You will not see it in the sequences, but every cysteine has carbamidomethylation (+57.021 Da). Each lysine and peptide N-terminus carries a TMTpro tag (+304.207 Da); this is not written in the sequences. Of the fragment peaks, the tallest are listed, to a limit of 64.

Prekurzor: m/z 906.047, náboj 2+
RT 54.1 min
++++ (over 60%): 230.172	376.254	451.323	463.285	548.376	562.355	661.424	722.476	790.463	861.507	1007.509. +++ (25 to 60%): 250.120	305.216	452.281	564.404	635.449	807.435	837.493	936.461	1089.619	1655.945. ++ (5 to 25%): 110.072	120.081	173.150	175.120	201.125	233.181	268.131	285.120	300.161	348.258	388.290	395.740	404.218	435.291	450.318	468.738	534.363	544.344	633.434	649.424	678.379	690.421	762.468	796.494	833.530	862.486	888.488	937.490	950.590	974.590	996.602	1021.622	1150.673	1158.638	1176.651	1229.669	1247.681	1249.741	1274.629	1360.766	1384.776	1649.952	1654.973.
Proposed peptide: ASVVEALDSALK (confidence 99%)
Mods: only the fixed ones; Calculated mass: 1810.0697 Da; Backbone bonds with an ion: 11 of 11; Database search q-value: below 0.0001; From protein: Sorbin and SH3 domain-containing protein 2 (Sorbs2, Q3UTJ2); Location: 804-815; Organism: Mus musculus; Order not fixed by the main ion series: none
Peak annotations:
ion	m/z
intact tag	305.216
a1	348.258
b1	376.254
a2	435.291
y1	451.323
b2	463.285
a3	534.363
b3-18	544.344
b3	562.355
y2	564.404
a4	633.434
y3	635.449
b4	661.424
y4	722.476
a5	762.468
b5	790.463
b6	861.507
y6	950.590
b7	974.590
y7	1021.622
b8	1089.619
y8	1150.673
b9-18	1158.638
b9	1176.651
b10-18	1229.669
b10	1247.681
y9	1249.741
b11	1360.766

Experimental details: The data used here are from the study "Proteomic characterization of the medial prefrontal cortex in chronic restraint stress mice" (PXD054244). The sample was sourced from Mus musculus. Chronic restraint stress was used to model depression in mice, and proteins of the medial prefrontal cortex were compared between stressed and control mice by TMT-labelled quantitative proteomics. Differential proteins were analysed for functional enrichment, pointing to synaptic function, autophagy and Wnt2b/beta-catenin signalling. Conditions of this sample: material: medial prefrontal cortex. Digested with trypsin. Instrument of acquisition: Orbitrap Fusion Lumos.